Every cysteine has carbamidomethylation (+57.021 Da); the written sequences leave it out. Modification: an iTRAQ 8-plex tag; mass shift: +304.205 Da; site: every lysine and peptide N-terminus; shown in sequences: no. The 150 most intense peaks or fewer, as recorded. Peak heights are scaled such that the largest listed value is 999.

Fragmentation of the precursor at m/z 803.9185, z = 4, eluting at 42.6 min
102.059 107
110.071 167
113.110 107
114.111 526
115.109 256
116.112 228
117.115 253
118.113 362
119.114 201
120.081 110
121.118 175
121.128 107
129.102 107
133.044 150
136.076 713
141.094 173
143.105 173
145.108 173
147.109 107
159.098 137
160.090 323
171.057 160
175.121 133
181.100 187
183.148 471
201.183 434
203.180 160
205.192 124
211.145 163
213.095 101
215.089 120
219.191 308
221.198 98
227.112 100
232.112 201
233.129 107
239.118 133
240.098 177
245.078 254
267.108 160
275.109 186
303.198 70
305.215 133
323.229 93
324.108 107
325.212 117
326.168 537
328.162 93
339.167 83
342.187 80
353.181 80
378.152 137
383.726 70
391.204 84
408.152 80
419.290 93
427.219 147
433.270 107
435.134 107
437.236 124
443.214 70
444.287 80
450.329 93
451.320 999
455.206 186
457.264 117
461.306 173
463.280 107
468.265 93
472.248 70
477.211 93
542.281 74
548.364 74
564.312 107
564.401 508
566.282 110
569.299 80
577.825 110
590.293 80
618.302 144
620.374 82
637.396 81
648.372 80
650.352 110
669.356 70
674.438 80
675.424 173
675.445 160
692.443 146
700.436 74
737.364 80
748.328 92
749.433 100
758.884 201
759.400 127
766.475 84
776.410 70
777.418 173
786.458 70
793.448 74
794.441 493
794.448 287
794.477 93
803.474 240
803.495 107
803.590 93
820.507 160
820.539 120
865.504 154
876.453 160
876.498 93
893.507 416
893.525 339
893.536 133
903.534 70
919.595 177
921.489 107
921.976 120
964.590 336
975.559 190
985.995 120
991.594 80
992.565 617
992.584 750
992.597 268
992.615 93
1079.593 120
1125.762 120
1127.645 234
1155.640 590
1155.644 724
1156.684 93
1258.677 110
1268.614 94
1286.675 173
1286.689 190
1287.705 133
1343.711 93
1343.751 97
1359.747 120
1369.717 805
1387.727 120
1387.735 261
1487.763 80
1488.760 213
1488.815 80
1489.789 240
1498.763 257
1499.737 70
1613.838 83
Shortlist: {"RGFEVVYMTEPIDEYCVQQLK": "99%"}
Calculated mass: 3211.6507 Da
Intensity explained: 42%
Bond coverage: 15 of 20
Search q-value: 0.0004
Protein match: Heat shock protein HSP 90-beta (Hsp90ab1, P11499)
Residues: 506-526
Observed mass: 3211.645 Da
Fragment ions:
m/z 451.32: y1
m/z 1369.72: b9-H2O
m/z 992.58: b6
m/z 1155.64: b7
m/z 136.08: immonium Y
m/z 326.17: int(PID)
m/z 114.11: tag reporter
m/z 564.40: y2
m/z 893.51: b5
m/z 118.11: tag reporter
m/z 964.59: a6
m/z 794.45: b4
m/z 1387.74: b9
m/z 1498.76: b10-H2O
m/z 115.11: tag reporter
m/z 117.12: tag reporter
m/z 1127.65: a7
m/z 116.11: tag reporter
m/z 758.88: b10^2
m/z 119.11: tag reporter
m/z 975.56: b6-NH3
m/z 1286.69: b8
m/z 919.60: y5
m/z 121.12: tag reporter
m/z 461.31: b1
m/z 777.42: b4-NH3
m/z 675.45: y3-NH3
m/z 820.51: y4
m/z 133.04: immonium C(cam)
m/z 305.22: whole tag
m/z 986.00: b14^2
m/z 1359.75: a9
m/z 921.49: b13^2
m/z 113.11: tag reporter
m/z 876.50: b5-NH3
m/z 1613.84: b11
m/z 637.40: a3
m/z 648.37: b3-NH3
m/z 1499.74: b10-NH3

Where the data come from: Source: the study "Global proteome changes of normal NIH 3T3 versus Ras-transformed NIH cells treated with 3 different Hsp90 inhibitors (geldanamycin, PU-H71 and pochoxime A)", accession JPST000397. Sample organism: Mus musculus. Sample details: material: cultured fibroblast cells; time: 24 h treatment; medium: DMEM with 10% fetal bovine serum; mixed in run: normal NIH-3T3 and Ras-transformed NIH-3T3 cells treated with vehicle (DMSO), geldanamycin, PU-H71 or pochoxime A. Proteolysis: trypsin. The data come from TripleTOF 5600.